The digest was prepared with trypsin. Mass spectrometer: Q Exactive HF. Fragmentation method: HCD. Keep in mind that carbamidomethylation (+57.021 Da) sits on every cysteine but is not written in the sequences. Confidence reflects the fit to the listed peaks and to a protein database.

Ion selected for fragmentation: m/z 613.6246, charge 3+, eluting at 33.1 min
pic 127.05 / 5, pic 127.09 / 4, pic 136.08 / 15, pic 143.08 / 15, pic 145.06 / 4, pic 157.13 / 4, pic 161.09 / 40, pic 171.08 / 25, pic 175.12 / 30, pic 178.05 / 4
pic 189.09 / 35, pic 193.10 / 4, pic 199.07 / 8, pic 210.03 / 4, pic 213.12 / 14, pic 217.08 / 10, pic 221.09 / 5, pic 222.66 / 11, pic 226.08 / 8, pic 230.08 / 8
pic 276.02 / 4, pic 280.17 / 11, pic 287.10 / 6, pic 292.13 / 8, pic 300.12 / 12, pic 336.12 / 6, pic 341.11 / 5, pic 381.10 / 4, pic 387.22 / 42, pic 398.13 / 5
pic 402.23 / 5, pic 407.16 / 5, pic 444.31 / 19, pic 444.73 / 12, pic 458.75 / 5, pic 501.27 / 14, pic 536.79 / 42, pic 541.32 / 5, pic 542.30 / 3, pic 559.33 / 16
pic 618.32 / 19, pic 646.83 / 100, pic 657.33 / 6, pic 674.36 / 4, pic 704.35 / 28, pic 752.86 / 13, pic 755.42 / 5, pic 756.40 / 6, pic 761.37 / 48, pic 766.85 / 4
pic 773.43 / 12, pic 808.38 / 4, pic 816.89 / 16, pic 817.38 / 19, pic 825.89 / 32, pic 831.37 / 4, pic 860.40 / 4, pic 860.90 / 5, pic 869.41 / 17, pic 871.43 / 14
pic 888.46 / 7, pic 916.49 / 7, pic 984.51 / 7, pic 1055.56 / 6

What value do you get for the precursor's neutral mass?
The neutral mass is 1837.852 Da, from (m/z − 1.00728) × 3.

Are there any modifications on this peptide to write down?
None.

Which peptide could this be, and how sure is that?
{"TSENDGYAIDVDDLRR": 0.99}

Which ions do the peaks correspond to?
Y immonium (136.08), a2 (161.09), b2-H2O (171.08), y1 (175.12), b2 (189.09), int. GY-CO (193.10), int. SE-H2O (199.07), int. SE (217.08), int. GY (221.09), y3 2+ (222.66), int. ND (230.08), y4 2+ (280.17), int. NDG (287.10), int. GYA (292.13), b3-H2O (300.12), int. DGY (336.12), y6 2+ (387.22), int. DGYA (407.16), y3 (444.31), y7 2+ (444.73), y8 2+ (501.27), y9 2+ (536.79), y4-H2O (541.32), y4-NH3 (542.30), y4 (559.33), y10 2+ (618.32), y11 2+ (646.83), y5-NH3 (657.33), y5 (674.36), y12 2+ (704.35), y13-NH3 2+ (752.86), y6-H2O (755.42), y6-NH3 (756.40), y13 2+ (761.37), y6 (773.43), y14-H2O 2+ (816.89), y14-NH3 2+ (817.38), y14 2+ (825.89), y15-H2O 2+ (860.40), y15-NH3 2+ (860.90), y15 2+ (869.41), y7-NH3 (871.43), y7 (888.46), y8-NH3 (984.51), y9-NH3 (1055.56)

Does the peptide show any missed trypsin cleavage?
1 skipped, after R15.

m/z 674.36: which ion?
That peak, m/z 674.36, is y5: the last 5 residues (DDLRR), charge 1+.

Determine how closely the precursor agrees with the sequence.
+4.2 ppm, based on a calculated m/z of 613.6220.

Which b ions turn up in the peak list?
b2.